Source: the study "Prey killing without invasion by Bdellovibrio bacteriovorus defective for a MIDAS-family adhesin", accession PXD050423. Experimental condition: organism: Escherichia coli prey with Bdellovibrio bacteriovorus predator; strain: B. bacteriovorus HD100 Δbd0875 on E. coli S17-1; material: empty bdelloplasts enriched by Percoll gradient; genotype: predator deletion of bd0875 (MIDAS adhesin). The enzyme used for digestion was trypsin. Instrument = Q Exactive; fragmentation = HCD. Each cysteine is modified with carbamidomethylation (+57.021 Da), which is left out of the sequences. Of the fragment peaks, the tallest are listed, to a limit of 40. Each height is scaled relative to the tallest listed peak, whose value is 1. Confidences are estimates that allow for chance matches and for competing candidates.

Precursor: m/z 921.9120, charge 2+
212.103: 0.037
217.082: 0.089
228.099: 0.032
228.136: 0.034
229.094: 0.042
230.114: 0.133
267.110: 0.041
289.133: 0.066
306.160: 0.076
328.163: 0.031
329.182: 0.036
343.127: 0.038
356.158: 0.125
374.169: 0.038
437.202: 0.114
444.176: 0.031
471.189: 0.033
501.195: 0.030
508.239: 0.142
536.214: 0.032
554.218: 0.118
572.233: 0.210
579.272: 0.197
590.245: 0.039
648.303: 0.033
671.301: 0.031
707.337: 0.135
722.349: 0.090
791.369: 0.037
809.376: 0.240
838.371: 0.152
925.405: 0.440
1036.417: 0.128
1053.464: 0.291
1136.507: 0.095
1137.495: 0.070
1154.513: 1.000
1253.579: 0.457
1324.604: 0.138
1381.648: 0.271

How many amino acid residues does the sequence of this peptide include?
Number of residues: 18.

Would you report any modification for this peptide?
None.

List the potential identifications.
TDSGTGAVTQSMQAAMMR
Match confidence: firm, 99%
Lower-ranked matches: none

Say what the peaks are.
{"internal TQ-H2O": 212.103, "b(2)": 217.082, "internal GAV": 228.136, "internal TQ": 230.114, "y(2)-NH3": 289.133, "y(2)": 306.160, "internal VTQ": 329.182, "b(4)-H2O": 343.127, "y(3)": 437.202, "b(5)-H2O": 444.176, "b(6)-H2O": 501.195, "y(4)": 508.239, "b(7)-H2O": 572.233, "y(5)": 579.272, "b(7)": 590.245, "b(8)-H2O": 671.301, "y(6)": 707.337, "y(7)": 838.371, "y(8)": 925.405, "y(9)": 1053.464, "b(12)": 1136.507, "y(10)-NH3": 1137.495, "y(10)": 1154.513, "y(11)": 1253.579, "y(12)": 1324.604, "y(13)": 1381.648}

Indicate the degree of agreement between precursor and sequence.
Error in ppm: +1.3 (calculated m/z 921.9108).

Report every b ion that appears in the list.
b2, b7 and b12.

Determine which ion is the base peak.
m/z 1154.513 is identified as y(10), representing the last 10 residues (TQSMQAAMMR), charge 1+.

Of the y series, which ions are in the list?
y2, y3, y4, y5, y6, y7, y8, y9, y10, y11, y12 and y13.